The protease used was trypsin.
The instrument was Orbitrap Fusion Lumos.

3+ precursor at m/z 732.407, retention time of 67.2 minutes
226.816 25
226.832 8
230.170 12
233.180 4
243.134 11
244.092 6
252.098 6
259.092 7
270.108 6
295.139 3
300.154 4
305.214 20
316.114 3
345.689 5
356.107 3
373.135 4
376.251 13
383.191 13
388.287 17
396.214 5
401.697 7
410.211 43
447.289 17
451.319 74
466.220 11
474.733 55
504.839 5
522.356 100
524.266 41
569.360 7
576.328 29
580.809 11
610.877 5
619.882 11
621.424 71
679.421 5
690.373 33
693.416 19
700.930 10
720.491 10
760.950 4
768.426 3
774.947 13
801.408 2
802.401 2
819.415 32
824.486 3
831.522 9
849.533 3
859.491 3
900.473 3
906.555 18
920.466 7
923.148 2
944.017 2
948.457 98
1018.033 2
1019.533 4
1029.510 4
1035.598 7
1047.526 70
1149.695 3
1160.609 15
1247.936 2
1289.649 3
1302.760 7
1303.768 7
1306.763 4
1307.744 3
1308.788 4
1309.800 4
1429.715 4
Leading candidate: [+304.2071]-AAENEEVIEGT[+27.9949]VVAK[+304.2071]
Confidence in the match: high, 90%
PTMs: a TMTpro tag on the N-terminus, formylation on T11 and a TMTpro tag on K15
Monoisotopic mass: 2194.1978 Da
Cleavages seen: 14 of 14
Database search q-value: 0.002
Protein: Small ribosomal subunit protein bS1 (rpsA, Q6MP05)
Organism: Bdellovibrio bacteriovorus
Neutral mass: 2194.199 Da
Annotation: {"y1": 451.319, "y2": 522.356, "y3": 621.424, "y4": 720.491, "y5": 849.533, "y6": 906.555, "y7": 1035.598, "b1": 376.251, "b2": 447.289, "b3": 576.328, "b4": 690.373, "b5": 819.415, "b6": 948.457, "b7": 1047.526, "b8": 1160.609, "b9": 1289.649, "y5-H2O": 831.522, "b5-H2O": 801.408, "b7-H2O": 1029.510, "a6": 920.466, "a7": 1019.533, "internal IE": 243.134, "internal EN": 244.092, "internal EE": 259.092, "internal IEG": 300.154, "internal EGT[+27.9949]": 316.114, "internal ENE": 373.135, "intact tag": 305.214}